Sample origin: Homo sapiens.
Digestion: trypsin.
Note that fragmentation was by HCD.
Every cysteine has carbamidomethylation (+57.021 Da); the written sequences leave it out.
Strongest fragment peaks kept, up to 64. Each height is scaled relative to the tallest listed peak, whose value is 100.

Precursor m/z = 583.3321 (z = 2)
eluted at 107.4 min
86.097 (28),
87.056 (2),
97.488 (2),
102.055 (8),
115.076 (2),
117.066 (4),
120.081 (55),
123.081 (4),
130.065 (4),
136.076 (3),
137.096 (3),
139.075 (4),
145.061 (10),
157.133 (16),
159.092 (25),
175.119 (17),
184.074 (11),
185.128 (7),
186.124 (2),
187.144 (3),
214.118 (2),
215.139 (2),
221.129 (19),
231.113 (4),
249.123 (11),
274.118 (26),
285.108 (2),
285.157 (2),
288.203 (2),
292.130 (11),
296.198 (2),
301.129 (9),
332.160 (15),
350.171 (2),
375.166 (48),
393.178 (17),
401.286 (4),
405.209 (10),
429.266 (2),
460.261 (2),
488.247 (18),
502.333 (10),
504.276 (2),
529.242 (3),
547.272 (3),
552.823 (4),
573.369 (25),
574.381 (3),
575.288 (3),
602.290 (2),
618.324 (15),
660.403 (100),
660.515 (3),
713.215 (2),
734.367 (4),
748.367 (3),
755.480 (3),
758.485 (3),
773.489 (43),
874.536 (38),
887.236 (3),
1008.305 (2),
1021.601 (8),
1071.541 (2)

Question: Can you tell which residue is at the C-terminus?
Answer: R, arginine.

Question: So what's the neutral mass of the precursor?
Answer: Result 1164.650 Da; calc: (m/z − 1.00728) × 2.

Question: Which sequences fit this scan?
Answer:
  [Carbamyl]-TFTLSATLLR	0.99

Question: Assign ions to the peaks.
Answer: y(1) = 175.12, y(2) = 288.20, y(3) = 401.29, y(4) = 502.33, y(5) = 573.37, y(6) = 660.40, y(7) = 773.49, y(8) = 874.54, y(9) = 1021.60, b(1) = 145.06, b(2) = 292.13, b(3) = 393.18, y(7)-H2O = 755.48, b(2)-H2O = 274.12, b(3)-H2O = 375.17, b(4)-H2O = 488.25, b(5)-H2O = 575.29, a(1) = 117.07, internal TL-CO = 187.14, internal TL = 215.14, internal FT-CO = 221.13, internal FT-H2O = 231.11, internal FT = 249.12, L/I immonium = 86.10, F immonium = 120.08

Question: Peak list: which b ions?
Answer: b1, b2 and b3.

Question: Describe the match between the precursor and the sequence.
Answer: The deviation from the calculated m/z of 583.3324 is -0.5 ppm.

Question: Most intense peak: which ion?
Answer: m/z 660.403 represents y(6), namely the last 6 residues (SATLLR), charge 1+.

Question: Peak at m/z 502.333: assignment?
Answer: m/z 502.333 = y(4); the last 4 residues (TLLR), charge 1+.